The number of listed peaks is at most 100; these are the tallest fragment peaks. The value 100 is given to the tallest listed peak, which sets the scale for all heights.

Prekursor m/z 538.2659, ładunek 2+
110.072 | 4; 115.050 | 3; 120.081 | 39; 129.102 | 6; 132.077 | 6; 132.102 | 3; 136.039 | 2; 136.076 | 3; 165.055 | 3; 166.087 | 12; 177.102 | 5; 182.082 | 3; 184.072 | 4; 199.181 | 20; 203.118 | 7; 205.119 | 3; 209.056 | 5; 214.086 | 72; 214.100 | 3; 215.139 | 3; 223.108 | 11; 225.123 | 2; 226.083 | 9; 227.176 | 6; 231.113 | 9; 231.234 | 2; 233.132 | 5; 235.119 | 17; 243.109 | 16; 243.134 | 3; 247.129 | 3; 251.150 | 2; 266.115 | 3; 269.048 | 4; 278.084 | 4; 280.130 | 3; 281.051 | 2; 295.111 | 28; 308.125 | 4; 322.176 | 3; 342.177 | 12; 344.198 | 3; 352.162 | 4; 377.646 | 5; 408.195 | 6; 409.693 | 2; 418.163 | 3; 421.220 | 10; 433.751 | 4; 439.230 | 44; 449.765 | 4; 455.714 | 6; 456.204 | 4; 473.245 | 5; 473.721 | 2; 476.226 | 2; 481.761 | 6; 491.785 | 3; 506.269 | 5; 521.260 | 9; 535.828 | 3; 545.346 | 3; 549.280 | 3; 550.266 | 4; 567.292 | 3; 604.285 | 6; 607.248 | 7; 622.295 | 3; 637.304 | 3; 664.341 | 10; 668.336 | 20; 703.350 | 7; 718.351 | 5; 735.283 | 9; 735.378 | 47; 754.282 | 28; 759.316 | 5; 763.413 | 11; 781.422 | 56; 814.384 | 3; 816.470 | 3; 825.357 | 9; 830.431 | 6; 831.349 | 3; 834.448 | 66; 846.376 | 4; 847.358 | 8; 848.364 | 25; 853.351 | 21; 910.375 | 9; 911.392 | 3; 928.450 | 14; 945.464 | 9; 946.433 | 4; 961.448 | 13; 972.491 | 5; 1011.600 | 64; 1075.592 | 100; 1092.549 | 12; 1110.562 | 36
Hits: {"FM[+15.9949]LTQPHSV": "99%"}
Elemental formula: C48H74N12O14S; Monoisotopic mass: 1074.5168 Da; Bonds covered: 7 of 8; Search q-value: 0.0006; Source protein: Immunoglobulin lambda variable 6-57 (IGLV6-57, P01721); Organism: Homo sapiens; Measured neutral mass: 1074.517 Da; Order not fixed by the main ion series: S8-V9
Annotation: 205.119 [y2]; 342.177 [y3]; 439.230 [y4]; 567.292 [y5]; 668.336 [y6]; 781.422 [y7]; 928.450 [y8]; 295.111 [b2]; 408.195 [b3]; 637.304 [b5]; 421.220 [y4-18]; 549.280 [y5-18]; 550.266 [y5-17]; 763.413 [y7-18]; 231.113 [b2-64]; 344.198 [b3-64]; 506.269 [precursor-64^2]; 110.072 [Imm-H]; 120.081 [Imm-F]
Likely also present: NQVARFNDL, charge 2, m/z 538.78; its peaks: 132.102 [y1]; 243.109 [b2]; 247.129 [y2]; 664.341 [y5]; 735.378 [y6]; 830.431 [b7]; 834.448 [y7]

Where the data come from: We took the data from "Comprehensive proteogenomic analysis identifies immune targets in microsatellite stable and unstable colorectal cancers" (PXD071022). The analysed material came from Homo sapiens. Conditions of this sample: material: primary tumor tissue (colon); clinical group: colorectal adenocarcinoma; extract: HLA class I peptides (W6/32 immunoprecipitation). There was no protease digestion in this experiment. MS instrument: Orbitrap Ascend.